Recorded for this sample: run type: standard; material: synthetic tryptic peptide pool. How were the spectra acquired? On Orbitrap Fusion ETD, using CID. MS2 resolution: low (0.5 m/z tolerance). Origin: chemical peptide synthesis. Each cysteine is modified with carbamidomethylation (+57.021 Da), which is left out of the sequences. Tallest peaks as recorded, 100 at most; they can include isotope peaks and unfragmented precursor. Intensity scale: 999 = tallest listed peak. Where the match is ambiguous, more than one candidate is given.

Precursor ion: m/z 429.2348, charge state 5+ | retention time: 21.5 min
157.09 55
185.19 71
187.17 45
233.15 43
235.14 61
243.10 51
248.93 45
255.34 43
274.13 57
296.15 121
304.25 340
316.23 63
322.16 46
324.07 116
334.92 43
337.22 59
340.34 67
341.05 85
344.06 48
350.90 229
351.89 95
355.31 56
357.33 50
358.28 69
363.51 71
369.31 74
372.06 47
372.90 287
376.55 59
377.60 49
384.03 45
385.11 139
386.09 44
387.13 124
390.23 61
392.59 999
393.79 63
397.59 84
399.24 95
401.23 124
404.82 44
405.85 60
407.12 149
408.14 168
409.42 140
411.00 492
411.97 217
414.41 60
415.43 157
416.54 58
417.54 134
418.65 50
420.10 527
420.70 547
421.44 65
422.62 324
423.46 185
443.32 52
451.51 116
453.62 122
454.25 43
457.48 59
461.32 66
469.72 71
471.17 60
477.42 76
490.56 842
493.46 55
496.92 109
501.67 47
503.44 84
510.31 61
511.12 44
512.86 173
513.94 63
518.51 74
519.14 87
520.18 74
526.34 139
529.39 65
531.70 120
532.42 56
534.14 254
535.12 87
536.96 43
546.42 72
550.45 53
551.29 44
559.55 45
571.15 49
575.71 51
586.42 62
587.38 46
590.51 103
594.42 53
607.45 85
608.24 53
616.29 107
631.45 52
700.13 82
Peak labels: 274.13 (y2), 510.31 (y4), 607.45 (y5), 526.34 (y9(2+)), 408.14 (y11(3+)), 185.19 (b2), 322.16 (b3), 392.59 (b7(2+)), 496.92 (b9(2+)), 700.13 (b13(2+)), 304.25 (y5(2+) or b3-H2O)
Likeliest peptide: ALHEVYAHAVLGHHPHVVR (99%)
Elemental formula: C98H148N32O23; Theoretical neutral mass: 2141.1395 Da; Precursor error: -0.9 ppm; Share of listed intensity explained: 18%; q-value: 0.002; Observed mass: 2141.138 Da